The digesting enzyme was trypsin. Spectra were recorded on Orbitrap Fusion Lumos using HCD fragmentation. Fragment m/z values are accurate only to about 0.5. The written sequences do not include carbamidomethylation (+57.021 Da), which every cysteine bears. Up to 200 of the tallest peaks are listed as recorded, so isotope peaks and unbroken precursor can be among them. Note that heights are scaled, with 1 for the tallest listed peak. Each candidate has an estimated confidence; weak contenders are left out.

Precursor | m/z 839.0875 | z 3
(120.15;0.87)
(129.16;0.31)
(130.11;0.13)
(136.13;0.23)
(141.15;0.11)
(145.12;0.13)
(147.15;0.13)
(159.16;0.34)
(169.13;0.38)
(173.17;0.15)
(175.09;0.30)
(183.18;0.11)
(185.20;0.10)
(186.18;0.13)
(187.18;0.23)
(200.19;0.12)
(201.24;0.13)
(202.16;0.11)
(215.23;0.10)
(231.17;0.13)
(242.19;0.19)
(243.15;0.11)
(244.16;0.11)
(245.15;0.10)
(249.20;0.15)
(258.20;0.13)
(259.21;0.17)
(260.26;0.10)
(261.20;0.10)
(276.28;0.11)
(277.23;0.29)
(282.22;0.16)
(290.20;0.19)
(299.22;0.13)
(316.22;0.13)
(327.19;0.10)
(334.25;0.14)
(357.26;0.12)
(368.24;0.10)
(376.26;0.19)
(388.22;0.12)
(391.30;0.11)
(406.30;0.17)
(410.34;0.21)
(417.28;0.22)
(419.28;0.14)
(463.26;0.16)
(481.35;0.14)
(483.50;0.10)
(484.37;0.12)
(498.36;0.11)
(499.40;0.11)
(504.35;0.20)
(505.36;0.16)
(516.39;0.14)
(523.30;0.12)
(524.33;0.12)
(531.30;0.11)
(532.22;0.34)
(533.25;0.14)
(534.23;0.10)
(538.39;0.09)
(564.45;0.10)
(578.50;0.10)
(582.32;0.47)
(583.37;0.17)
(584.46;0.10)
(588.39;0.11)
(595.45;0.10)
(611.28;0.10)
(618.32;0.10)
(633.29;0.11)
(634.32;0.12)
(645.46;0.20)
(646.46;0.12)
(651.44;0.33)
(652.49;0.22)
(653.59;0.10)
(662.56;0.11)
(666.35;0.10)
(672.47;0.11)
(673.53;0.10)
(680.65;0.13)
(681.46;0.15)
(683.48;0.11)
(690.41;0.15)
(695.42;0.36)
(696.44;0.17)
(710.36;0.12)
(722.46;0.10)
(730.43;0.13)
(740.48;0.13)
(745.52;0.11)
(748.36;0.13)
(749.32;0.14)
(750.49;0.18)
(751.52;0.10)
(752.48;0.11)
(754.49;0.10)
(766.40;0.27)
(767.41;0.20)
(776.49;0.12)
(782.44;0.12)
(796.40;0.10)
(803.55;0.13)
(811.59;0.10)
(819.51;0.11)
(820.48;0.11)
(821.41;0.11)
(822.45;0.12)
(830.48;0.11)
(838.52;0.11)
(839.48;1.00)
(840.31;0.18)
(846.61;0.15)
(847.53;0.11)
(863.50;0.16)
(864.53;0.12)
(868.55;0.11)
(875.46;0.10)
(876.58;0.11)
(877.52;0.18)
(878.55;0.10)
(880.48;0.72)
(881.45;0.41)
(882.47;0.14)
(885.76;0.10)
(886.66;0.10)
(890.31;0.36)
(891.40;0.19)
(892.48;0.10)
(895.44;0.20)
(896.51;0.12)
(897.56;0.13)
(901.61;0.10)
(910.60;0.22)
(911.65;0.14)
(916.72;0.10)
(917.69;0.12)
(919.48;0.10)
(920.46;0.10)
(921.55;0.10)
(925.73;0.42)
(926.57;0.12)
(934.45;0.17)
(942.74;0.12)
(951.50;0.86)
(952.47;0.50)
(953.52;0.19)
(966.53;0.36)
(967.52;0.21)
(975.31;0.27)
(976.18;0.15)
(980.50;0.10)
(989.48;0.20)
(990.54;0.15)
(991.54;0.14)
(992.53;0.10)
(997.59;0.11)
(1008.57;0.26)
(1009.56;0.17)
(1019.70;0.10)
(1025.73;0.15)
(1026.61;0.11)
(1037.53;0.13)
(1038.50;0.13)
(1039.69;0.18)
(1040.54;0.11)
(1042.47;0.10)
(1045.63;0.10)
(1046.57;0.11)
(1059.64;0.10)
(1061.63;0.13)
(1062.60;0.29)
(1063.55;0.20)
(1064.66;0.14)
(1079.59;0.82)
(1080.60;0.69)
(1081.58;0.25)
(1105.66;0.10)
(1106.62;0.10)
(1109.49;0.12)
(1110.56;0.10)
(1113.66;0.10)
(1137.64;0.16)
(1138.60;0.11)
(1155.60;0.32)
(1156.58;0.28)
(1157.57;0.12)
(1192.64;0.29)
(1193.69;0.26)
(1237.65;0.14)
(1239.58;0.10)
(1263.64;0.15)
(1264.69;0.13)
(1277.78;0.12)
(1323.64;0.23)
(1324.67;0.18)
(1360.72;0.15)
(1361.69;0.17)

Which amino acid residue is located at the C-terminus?
R = arginine.

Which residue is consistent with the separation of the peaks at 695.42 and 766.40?
The residue matching the gap of 70.98 is alanine (A), residue mass 71.04.

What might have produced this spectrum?
EEFVKDFIFPAIQANAIYEDR
Match probability: 0.99
Alternatives: nothing close

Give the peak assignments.
175.09: y1 | 290.20: y2 | 419.28: y3 | 582.32: y4 | 695.42: y5 | 766.40: y6 | 880.48: y7 | 951.50: y8 | 1079.59: y9 | 1192.64: y10 | 1263.64: y11 | 1360.72: y12 | 754.49: y13²⁺ | 259.21: b2 | 406.30: b3 | 633.29: b5 | 748.36: b6 | 895.44: b7 | 1008.57: b8 | 1155.60: b9 | 1323.64: b11 | 662.56: b11²⁺ | 1113.66: b19²⁺ | 388.22: b3-H2O | 730.43: b6-H2O | 1137.64: b9-H2O | 231.17: a2 | 875.46: b15²⁺ or y15-H2O²⁺ | 120.15: Imm-F | 136.13: Imm-Y | 583.37: y4 13C | 696.44: y5 13C | 881.45: y7 13C | 896.51: b7 13C | 952.47: y8 13C | 1009.56: b8 13C | 1080.60: y9 13C | 1156.58: b9 13C | 1264.69: y11 13C | 1324.67: b11 13C

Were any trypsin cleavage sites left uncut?
Yes, 1: after K5.